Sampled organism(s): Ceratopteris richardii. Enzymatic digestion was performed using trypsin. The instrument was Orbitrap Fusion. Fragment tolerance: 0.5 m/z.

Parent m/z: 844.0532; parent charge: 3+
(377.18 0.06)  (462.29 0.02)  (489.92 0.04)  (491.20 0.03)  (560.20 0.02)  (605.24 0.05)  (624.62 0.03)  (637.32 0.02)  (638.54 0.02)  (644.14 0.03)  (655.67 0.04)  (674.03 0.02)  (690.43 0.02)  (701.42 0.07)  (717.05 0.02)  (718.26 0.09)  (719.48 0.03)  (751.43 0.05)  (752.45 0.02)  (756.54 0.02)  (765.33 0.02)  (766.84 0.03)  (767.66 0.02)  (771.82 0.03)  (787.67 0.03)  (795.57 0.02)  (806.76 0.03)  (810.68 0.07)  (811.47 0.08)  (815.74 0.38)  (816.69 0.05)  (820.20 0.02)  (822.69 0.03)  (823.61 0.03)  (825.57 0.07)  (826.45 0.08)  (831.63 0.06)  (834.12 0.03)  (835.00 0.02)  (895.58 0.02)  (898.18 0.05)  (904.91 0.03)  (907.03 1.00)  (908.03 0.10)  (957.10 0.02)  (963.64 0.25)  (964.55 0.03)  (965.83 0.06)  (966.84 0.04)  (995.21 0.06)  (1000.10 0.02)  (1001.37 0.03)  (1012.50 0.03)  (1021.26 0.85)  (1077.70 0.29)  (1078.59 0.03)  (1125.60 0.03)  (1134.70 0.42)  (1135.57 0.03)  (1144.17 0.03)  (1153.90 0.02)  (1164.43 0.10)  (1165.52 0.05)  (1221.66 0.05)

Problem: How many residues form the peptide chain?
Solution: Its length is 24 residues.

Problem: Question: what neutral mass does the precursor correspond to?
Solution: Evaluating 3 × (m/z − 1.00728) gives 2529.138 Da.

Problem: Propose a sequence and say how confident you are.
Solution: VYNIDLPAAANEDSGHSDGVSNER 99%

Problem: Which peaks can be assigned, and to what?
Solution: 907.03 y18++; 963.64 y19++; 1021.26 y20++; 1077.70 y21++; 1134.70 y22++; 377.18 b3; 605.24 b5; 718.26 b6

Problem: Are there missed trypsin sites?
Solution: There are none.

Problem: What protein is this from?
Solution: Aminopeptidase (KP509_09G084800, A0A8T2U8N0), residues 543 to 566.

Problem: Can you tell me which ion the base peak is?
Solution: Assignment for m/z 907.03: y18++, i.e. the last 18 residues (PAAANEDSGHSDGVSNER), charge 2+.

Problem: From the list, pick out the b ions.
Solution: b3, b5 and b6.